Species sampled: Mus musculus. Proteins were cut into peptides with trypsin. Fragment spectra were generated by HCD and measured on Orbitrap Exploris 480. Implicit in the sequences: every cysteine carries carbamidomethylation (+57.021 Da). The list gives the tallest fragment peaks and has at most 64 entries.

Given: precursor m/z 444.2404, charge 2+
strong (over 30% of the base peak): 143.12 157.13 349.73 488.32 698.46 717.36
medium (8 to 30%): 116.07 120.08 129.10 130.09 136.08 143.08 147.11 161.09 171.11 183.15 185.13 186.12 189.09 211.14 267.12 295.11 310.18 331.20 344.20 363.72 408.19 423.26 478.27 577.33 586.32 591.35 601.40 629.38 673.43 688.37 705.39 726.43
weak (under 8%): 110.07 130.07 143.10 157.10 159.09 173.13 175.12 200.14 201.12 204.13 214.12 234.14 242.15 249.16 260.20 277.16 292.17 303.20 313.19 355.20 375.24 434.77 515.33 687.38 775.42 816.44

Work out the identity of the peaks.
y1+ (147.11), y2+ (310.18), y3+ (423.26), y4+ (586.32), y5+ (717.36), y6+ (816.44), b2+ (171.11), y1-H2O+ (129.10), y1-NH3+ (130.09), y2-H2O+ (292.17), a2+ (143.12), int. MYL (408.19), immonium Y (136.08)

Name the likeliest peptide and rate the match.
AVMYLYK - almost certain